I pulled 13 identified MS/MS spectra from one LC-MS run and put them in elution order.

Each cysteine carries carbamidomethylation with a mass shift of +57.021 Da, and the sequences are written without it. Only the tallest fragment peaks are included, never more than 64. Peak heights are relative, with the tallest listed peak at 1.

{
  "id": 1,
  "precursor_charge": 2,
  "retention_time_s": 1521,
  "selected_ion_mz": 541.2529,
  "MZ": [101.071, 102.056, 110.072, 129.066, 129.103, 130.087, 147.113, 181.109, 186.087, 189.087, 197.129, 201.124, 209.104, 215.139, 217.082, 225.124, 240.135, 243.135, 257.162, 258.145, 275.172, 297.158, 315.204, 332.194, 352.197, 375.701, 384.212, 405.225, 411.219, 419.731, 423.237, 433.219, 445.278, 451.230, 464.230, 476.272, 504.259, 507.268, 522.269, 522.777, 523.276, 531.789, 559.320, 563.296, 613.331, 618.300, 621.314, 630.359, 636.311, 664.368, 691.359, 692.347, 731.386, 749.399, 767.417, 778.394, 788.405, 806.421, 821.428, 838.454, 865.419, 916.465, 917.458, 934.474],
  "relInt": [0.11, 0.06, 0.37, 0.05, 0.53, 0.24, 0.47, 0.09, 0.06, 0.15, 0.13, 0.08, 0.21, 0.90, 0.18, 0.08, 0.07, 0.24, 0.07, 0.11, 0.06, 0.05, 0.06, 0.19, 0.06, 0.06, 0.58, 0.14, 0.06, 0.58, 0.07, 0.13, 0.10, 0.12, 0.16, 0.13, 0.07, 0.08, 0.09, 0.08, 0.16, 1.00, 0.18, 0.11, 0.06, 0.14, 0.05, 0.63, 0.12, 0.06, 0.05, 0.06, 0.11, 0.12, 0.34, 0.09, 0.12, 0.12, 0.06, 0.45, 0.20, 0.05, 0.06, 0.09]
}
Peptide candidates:
  SESSQVAMSR, probable
Marked peaks: [(101.071, "immonium Q"), (102.056, "immonium E"), (189.087, "a2"), (217.082, "b2"), (433.219, "y8^2+"), (464.230, "y4"), (563.296, "y5"), (691.359, "y6"), (778.394, "y7"), (865.419, "y8")]

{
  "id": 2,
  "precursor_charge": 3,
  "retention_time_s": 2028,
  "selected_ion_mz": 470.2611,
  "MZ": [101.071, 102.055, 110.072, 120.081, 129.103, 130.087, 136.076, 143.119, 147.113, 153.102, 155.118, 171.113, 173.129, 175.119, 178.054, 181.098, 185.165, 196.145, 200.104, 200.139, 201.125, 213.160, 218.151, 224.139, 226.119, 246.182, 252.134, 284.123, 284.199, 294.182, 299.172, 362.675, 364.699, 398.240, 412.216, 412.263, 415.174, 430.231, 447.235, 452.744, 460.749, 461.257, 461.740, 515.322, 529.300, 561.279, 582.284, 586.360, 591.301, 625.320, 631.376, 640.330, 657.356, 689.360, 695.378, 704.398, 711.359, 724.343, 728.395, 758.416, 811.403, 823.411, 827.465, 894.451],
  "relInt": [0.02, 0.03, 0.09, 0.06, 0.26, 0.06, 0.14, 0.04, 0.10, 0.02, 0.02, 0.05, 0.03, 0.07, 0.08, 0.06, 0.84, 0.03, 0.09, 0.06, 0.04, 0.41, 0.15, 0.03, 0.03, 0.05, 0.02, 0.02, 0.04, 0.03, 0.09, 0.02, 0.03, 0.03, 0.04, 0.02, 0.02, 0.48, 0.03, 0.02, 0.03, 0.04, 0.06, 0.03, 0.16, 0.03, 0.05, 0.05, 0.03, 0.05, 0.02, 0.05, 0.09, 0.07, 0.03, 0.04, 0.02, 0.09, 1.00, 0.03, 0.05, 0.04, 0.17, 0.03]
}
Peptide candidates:
  KSLSVAVYNHYK, probable
Marked peaks: [(110.072, "immonium H"), (129.103, "y1-H2O"), (130.087, "y1-NH3"), (136.076, "immonium Y"), (147.113, "y1"), (362.675, "y5^2+"), (398.240, "b4-H2O"), (447.235, "y3"), (515.322, "b5"), (561.279, "y4"), (586.360, "b6"), (724.343, "y5"), (823.411, "y6"), (894.451, "y7")]

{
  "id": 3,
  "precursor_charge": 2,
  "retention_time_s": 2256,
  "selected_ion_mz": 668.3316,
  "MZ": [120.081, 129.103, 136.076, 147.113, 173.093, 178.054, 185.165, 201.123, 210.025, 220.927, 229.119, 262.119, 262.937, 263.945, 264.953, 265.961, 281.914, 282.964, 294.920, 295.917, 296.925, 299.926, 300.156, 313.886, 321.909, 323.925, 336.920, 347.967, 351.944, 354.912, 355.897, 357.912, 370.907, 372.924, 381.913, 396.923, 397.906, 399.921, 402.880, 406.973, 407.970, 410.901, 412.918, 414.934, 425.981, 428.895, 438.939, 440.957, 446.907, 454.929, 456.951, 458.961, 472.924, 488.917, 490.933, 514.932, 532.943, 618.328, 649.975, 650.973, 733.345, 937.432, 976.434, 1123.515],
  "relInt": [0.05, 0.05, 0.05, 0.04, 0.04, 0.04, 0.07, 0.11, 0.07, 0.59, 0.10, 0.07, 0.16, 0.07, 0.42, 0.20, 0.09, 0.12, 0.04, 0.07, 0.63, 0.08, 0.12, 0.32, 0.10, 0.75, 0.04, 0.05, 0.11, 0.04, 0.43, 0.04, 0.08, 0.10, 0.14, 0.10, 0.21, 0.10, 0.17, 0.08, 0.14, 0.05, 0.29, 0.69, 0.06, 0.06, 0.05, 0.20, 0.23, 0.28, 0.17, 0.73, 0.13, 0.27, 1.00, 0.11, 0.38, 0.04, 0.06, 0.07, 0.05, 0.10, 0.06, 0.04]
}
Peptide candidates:
  DIAVSEM(+15.99)VEQAK, probable
Marked peaks: [(129.103, "y1-H2O"), (147.113, "y1"), (201.123, "a2"), (229.119, "b2"), (300.156, "b3"), (937.432, "y8")]

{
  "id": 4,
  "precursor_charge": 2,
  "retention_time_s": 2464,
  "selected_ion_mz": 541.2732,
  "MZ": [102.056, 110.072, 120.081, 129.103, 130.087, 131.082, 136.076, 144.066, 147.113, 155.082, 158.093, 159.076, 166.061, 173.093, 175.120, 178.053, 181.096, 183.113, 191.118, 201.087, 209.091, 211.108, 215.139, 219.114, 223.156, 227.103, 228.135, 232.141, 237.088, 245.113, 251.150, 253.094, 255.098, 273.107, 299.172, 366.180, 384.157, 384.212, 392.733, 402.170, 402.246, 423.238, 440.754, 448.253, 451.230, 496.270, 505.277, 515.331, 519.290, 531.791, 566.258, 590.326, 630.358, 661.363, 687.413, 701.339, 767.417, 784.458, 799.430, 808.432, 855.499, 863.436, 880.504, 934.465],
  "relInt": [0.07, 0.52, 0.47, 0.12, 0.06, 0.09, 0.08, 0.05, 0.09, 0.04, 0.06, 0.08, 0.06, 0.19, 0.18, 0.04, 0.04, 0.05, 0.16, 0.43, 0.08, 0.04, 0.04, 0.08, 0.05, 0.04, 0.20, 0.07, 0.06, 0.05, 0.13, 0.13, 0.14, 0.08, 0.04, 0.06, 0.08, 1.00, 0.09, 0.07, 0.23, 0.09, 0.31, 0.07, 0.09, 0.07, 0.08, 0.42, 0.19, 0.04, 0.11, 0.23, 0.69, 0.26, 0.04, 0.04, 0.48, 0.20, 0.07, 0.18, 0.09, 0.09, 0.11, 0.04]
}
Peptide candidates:
  FADDM(+15.99)VIVR, probable
Marked peaks: [(120.081, "immonium F"), (158.093, "y1-NH3"), (175.120, "y1"), (191.118, "a2"), (219.114, "b2"), (799.430, "y7-CH4SO"), (863.436, "y7"), (934.465, "y8")]

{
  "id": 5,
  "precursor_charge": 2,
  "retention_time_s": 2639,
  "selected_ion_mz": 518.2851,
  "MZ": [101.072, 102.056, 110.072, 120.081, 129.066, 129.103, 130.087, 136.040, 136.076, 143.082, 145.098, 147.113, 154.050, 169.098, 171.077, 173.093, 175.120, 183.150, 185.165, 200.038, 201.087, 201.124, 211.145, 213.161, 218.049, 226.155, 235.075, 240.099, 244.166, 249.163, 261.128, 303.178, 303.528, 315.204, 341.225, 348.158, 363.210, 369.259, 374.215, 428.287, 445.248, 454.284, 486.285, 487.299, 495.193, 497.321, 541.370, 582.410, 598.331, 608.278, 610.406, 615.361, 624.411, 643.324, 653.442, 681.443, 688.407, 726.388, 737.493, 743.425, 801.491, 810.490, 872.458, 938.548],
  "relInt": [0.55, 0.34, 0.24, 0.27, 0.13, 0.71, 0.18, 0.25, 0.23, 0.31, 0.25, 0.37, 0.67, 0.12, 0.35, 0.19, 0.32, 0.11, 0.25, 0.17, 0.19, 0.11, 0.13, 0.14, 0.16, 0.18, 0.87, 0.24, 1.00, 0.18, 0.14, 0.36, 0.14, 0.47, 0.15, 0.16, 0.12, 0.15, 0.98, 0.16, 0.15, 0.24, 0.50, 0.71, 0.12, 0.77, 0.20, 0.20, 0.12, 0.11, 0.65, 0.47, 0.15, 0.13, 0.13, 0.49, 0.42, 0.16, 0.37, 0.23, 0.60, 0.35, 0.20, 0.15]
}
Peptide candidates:
  SM(+15.99)IM(+15.99)ILAPK, secure
Marked peaks: [(129.103, "y1-H2O"), (130.087, "y1-NH3"), (147.113, "y1"), (171.077, "b2-CH4SO"), (226.155, "y2-H2O"), (235.075, "b2"), (244.166, "y2"), (315.204, "y3"), (348.158, "b3"), (428.287, "y4"), (445.248, "internal M(+15.99)ILA"), (486.285, "parent-CH4SO^2+"), (487.299, "internal IM(+15.99)IL"), (495.193, "b4"), (541.370, "y5"), (608.278, "b5"), (624.411, "y6-CH4SO"), (688.407, "y6"), (737.493, "y7-CH4SO"), (801.491, "y7")]

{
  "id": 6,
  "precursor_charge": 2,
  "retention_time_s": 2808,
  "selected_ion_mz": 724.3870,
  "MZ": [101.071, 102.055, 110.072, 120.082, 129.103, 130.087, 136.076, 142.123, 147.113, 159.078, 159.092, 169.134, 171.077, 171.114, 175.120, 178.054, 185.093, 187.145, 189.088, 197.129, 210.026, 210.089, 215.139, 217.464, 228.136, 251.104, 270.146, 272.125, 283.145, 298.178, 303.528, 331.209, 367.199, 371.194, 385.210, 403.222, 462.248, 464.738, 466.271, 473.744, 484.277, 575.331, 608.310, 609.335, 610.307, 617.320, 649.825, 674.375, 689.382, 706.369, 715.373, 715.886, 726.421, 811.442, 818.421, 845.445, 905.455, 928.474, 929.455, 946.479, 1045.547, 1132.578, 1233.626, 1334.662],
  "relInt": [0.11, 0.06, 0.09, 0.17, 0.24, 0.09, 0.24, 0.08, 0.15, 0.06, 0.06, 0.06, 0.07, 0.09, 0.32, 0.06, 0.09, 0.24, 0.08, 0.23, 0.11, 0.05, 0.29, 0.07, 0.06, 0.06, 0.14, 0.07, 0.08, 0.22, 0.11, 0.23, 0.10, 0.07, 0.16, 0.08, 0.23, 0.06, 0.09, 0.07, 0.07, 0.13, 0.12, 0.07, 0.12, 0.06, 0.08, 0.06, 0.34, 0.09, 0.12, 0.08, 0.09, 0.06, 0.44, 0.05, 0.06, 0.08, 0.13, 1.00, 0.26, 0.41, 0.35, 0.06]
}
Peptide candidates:
  LTTSVQENIMGVR, secure
Marked peaks: [(101.071, "immonium Q"), (102.055, "immonium E"), (171.077, "internal TS-H2O"), (175.120, "y1"), (187.145, "a2"), (189.088, "internal TS"), (197.129, "b2-H2O"), (215.139, "b2"), (228.136, "internal VQ"), (298.178, "b3-H2O"), (331.209, "y3"), (385.210, "b4-H2O"), (403.222, "b4"), (462.248, "y4"), (464.738, "y8-H2O^2+"), (473.744, "y8^2+"), (484.277, "b5-H2O"), (575.331, "y5"), (608.310, "y11-H2O^2+"), (617.320, "y11^2+"), (689.382, "y6"), (715.373, "parent-H2O^2+"), (818.421, "y7"), (928.474, "y8-H2O"), (929.455, "y8-NH3"), (946.479, "y8"), (1045.547, "y9"), (1132.578, "y10"), (1233.626, "y11"), (1334.662, "y12")]

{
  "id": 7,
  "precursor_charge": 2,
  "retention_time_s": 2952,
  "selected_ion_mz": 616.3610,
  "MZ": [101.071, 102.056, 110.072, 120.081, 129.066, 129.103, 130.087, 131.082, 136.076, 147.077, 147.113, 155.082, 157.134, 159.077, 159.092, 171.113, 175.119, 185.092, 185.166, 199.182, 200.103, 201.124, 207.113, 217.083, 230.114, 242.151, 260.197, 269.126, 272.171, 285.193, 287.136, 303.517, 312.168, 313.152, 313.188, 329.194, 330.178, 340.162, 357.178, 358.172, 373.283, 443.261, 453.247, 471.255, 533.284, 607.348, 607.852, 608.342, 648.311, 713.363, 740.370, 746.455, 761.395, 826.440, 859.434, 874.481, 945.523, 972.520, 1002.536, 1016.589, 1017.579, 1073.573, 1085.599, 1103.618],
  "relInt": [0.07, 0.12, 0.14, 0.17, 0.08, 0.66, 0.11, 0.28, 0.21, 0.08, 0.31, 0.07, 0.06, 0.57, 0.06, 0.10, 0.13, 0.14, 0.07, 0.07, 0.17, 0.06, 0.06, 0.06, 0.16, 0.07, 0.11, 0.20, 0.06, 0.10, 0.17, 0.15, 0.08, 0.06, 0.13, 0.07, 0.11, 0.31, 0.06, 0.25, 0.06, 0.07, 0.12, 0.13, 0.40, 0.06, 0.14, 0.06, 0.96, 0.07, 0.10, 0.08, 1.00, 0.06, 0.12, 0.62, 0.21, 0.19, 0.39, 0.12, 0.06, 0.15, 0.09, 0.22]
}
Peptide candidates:
  KSAAQLMELIK, probable
Marked peaks: [(101.071, "immonium Q"), (102.056, "immonium E"), (129.103, "y1-H2O"), (130.087, "y1-NH3"), (147.113, "y1"), (260.197, "y2"), (373.283, "y3"), (607.348, "parent-H2O^2+"), (607.852, "parent-NH3^2+"), (713.363, "b7-NH3"), (746.455, "y6"), (859.434, "b8"), (972.520, "b9"), (1016.589, "y9"), (1085.599, "b10"), (1103.618, "y10")]

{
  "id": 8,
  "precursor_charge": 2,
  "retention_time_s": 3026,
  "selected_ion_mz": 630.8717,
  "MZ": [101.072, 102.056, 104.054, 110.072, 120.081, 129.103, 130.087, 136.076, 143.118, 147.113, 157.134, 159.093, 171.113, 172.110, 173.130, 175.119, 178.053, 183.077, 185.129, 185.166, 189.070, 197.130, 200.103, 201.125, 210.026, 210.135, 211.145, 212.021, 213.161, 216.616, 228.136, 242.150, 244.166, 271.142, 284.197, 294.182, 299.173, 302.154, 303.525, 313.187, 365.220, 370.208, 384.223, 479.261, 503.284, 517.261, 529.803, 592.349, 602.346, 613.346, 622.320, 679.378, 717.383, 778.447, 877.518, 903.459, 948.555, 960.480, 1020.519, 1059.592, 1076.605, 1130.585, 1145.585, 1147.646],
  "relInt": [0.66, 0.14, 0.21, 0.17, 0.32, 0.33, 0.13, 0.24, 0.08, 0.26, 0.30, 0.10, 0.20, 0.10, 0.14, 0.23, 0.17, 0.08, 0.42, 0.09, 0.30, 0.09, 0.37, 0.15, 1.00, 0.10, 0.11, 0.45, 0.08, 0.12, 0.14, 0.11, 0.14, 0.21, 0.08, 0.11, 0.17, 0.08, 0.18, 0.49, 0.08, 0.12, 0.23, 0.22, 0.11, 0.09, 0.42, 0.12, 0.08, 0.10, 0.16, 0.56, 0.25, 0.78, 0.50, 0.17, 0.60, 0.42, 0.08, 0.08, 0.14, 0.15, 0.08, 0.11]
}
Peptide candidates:
  IAQAVVSINAFK, secure
Marked peaks: [(101.072, "immonium Q"), (120.081, "immonium F"), (129.103, "y1-H2O"), (130.087, "y1-NH3"), (143.118, "internal AV-CO"), (147.113, "y1"), (157.134, "a2"), (171.113, "internal AV"), (172.110, "internal AQ-CO"), (173.130, "internal SI-CO"), (185.129, "b2"), (200.103, "internal AQ"), (201.125, "internal SI"), (228.136, "internal IN"), (271.142, "internal AQA"), (294.182, "y2"), (299.173, "internal QAV"), (313.187, "b3"), (365.220, "y3"), (370.208, "internal AQAV"), (384.223, "b4"), (479.261, "y4"), (529.803, "y10-H2O^2+"), (592.349, "y5"), (679.378, "y6"), (778.447, "y7"), (877.518, "y8"), (948.555, "y9"), (1059.592, "y10-NH3"), (1076.605, "y10"), (1147.646, "y11")]

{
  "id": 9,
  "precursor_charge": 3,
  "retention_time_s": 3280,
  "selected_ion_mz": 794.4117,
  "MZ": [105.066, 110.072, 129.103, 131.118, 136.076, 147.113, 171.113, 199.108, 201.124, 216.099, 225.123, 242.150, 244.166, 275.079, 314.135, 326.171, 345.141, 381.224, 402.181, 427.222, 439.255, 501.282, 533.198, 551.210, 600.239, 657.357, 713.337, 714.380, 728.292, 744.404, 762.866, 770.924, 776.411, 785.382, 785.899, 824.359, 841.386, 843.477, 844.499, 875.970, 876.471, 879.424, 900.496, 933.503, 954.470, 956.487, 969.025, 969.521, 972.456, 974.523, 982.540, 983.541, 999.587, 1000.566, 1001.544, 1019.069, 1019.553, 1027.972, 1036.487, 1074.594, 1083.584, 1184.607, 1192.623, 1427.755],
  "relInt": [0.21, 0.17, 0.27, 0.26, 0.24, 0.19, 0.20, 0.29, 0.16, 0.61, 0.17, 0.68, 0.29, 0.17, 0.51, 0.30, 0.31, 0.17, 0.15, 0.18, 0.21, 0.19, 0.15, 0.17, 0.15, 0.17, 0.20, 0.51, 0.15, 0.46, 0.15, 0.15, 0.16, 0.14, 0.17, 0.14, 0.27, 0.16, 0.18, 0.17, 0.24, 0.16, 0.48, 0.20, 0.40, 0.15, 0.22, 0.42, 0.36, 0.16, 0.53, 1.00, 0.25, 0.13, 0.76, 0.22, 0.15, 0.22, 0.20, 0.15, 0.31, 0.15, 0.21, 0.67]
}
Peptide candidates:
  IQCNPDLLPTDITGVSIYHPK, secure
Marked peaks: [(110.072, "immonium H"), (129.103, "y1-H2O"), (136.076, "immonium Y"), (147.113, "y1"), (171.113, "internal PT-CO"), (199.108, "internal PT"), (201.124, "internal SI"), (225.123, "b2-NH3"), (242.150, "b2"), (244.166, "y2"), (275.079, "internal CN"), (314.135, "internal PTD"), (326.171, "internal PDL"), (381.224, "y3"), (402.181, "b3"), (427.222, "internal LPTD"), (439.255, "internal PDLL"), (714.380, "y13^2+"), (744.404, "y6"), (770.924, "y14^2+"), (824.359, "b7-NH3"), (841.386, "b7"), (843.477, "y7"), (875.970, "y16-H2O^2+"), (876.471, "y16-NH3^2+"), (900.496, "y8"), (933.503, "y17^2+"), (954.470, "b8"), (983.541, "y9-H2O"), (1001.544, "y9"), (1427.755, "y13")]

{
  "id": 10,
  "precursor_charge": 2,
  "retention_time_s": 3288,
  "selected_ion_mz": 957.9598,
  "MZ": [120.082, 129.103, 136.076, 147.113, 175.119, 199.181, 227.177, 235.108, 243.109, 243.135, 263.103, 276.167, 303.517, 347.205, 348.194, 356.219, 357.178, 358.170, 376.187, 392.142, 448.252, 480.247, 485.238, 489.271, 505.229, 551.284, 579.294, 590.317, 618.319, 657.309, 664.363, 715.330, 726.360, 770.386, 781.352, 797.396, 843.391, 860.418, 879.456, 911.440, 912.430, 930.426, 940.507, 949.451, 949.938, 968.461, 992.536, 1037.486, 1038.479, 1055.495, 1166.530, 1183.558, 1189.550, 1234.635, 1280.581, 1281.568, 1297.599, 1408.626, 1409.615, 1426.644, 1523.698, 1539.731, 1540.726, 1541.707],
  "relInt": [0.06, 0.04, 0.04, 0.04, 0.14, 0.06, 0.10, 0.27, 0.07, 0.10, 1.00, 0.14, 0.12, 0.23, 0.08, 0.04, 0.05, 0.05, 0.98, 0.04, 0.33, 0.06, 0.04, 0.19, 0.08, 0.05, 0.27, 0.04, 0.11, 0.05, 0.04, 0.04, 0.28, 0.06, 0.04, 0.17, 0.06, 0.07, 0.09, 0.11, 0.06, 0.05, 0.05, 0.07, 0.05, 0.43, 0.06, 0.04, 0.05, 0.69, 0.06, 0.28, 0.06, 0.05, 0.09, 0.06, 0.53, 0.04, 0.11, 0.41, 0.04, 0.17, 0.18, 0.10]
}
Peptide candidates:
  DFILENQSGNAFMTATR, secure
Marked peaks: [(120.082, "immonium F"), (175.119, "y1"), (199.181, "internal IL-CO"), (227.177, "internal IL"), (235.108, "a2"), (243.109, "internal NQ"), (243.135, "internal LE"), (263.103, "b2"), (276.167, "y2"), (347.205, "y3"), (348.194, "a3"), (356.219, "internal ILE"), (357.178, "internal LEN"), (376.187, "b3"), (448.252, "y4"), (485.238, "internal LENQ"), (489.271, "b4"), (579.294, "y5"), (590.317, "a5"), (618.319, "b5"), (715.330, "b6-NH3"), (726.360, "y6"), (797.396, "y7"), (843.391, "b7-NH3"), (860.418, "b7"), (911.440, "y8"), (930.426, "b8-NH3"), (949.451, "parent-NH3^2+"), (968.461, "y9"), (1037.486, "y10-H2O"), (1038.479, "y10-NH3"), (1055.495, "y10"), (1166.530, "y11-NH3"), (1183.558, "y11"), (1189.550, "b11"), (1280.581, "y12-NH3"), (1297.599, "y12"), (1408.626, "y13-H2O"), (1409.615, "y13-NH3"), (1426.644, "y13"), (1539.731, "y14"), (1540.726, "y14 13C")]

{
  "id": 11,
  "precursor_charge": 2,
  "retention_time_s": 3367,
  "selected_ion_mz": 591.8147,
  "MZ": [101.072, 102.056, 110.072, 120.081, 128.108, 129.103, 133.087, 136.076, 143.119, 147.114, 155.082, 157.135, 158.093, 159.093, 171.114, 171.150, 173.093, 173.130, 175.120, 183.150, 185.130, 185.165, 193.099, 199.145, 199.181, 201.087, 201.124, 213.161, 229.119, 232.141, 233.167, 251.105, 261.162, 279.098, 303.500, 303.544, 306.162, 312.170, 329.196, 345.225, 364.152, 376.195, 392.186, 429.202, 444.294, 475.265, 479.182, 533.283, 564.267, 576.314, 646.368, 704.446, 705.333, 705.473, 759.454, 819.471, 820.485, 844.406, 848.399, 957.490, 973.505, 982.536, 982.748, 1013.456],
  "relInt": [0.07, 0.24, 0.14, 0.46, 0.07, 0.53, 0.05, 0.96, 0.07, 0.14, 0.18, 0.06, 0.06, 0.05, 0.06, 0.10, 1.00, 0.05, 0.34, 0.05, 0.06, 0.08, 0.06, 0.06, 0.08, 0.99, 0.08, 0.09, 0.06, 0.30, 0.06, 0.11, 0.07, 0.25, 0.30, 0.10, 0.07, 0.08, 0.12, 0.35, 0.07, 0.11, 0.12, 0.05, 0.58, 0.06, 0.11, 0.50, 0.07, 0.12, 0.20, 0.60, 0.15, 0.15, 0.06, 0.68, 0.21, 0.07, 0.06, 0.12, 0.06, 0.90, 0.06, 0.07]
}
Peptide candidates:
  AEYDLFVIGR, secure
Marked peaks: [(102.056, "immonium E"), (120.081, "immonium F"), (136.076, "immonium Y"), (143.119, "internal IG-CO"), (158.093, "y1-NH3"), (171.114, "internal IG"), (173.093, "a2"), (175.120, "y1"), (185.165, "internal VI-CO"), (201.087, "b2"), (201.124, "internal DL-CO"), (213.161, "internal VI"), (229.119, "internal DL"), (232.141, "y2"), (233.167, "internal LF-CO"), (251.105, "internal YD-CO"), (261.162, "internal LF"), (279.098, "internal YD"), (345.225, "y3"), (364.152, "b3"), (444.294, "y4"), (479.182, "b4"), (704.446, "y6"), (819.471, "y7"), (982.536, "y8")]

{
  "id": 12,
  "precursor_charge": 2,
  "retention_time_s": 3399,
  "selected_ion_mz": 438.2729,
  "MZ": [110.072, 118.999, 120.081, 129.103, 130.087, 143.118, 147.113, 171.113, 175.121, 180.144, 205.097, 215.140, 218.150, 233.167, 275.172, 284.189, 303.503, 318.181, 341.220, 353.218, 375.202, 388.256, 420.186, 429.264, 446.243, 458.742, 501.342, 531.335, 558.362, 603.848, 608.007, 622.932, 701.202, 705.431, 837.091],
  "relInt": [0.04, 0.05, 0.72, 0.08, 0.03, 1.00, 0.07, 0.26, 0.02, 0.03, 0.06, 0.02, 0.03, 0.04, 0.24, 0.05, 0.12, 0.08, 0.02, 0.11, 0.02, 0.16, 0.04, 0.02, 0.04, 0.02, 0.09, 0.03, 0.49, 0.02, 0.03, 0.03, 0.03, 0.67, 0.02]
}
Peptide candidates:
  GLFGLIGAK, secure
Marked peaks: [(120.081, "immonium F"), (129.103, "y1-H2O"), (130.087, "y1-NH3"), (143.118, "a2"), (147.113, "y1"), (171.113, "b2"), (205.097, "internal FG"), (218.150, "y2"), (275.172, "y3"), (318.181, "b3"), (341.220, "internal GLIG"), (353.218, "y7^2+"), (375.202, "b4"), (388.256, "y4"), (429.264, "parent-H2O^2+"), (501.342, "y5"), (558.362, "y6"), (705.431, "y7")]

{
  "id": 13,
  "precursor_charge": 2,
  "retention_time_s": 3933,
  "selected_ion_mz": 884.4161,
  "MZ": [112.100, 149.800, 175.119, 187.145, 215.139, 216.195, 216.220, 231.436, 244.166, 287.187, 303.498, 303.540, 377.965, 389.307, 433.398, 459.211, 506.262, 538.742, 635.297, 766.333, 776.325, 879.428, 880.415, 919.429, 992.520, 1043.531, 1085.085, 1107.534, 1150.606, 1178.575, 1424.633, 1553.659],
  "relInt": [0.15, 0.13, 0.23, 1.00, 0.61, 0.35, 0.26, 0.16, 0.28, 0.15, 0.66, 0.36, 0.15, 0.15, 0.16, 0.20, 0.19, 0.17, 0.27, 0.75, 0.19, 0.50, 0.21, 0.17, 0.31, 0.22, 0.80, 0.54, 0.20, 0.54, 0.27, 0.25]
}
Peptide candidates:
  TLEDMADLIMETTER, secure
Marked peaks: [(175.119, "y1"), (187.145, "a2"), (215.139, "b2"), (459.211, "b4"), (506.262, "y4"), (635.297, "y5"), (766.333, "y6"), (776.325, "b7"), (879.428, "y7"), (992.520, "y8"), (1107.534, "y9"), (1178.575, "y10"), (1424.633, "y12"), (1553.659, "y13")]

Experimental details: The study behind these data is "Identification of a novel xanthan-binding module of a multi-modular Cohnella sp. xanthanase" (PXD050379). Species: Cohnella sp. The sample: strain: 56 VKM B-36720; genome: JAZDQE000000000; material: culture supernatant (secretome); extract: in-gel tryptic digest. The protease used was trypsin. The fragmentation method was HCD, and the measurements were made on Q Exactive HF.